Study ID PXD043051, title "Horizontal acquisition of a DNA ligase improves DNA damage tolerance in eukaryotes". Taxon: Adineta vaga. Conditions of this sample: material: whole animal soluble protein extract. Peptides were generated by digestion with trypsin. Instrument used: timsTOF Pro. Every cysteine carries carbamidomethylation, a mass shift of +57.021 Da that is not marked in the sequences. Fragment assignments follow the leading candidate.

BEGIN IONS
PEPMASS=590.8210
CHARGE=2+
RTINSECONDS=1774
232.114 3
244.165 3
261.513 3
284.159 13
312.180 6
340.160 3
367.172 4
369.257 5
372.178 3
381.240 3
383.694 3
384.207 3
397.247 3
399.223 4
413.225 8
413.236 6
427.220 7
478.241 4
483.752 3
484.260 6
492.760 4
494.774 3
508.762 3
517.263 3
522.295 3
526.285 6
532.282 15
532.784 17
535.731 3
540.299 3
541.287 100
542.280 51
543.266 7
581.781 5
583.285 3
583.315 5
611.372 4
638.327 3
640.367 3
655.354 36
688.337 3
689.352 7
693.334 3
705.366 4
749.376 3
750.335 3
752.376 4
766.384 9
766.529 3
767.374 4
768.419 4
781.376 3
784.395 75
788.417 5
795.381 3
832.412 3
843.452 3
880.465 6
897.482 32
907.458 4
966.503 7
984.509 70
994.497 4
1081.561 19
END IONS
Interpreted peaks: 312.180 is y2; 413.225 is y3; 655.354 is y5; 784.395 is y6; 897.482 is y7; 984.509 is y8; 492.760 is y8^2; 1081.561 is y9; 541.287 is y9^2; 284.159 is b3; 397.247 is b4; 526.285 is b5; 768.419 is b7; 638.327 is y5-17; 766.384 is y6-18; 767.374 is y6-17; 383.694 is y6-18^2; 880.465 is y7-17; 966.503 is y8-18; 483.752 is y8-18^2; 532.282 is y9-18^2; 372.178 is int. EIE; 427.220 is int. PSIE; 532.784 is y9-18^2 13C
Candidates, best first: {"VPSIEIETHR": 0.99}
Monoisotopic mass: 1179.6248 Da
Matched intensity: 69%
Backbone bonds with an ion: 7 of 9
Order taken from the database: I6-E7, H9-R10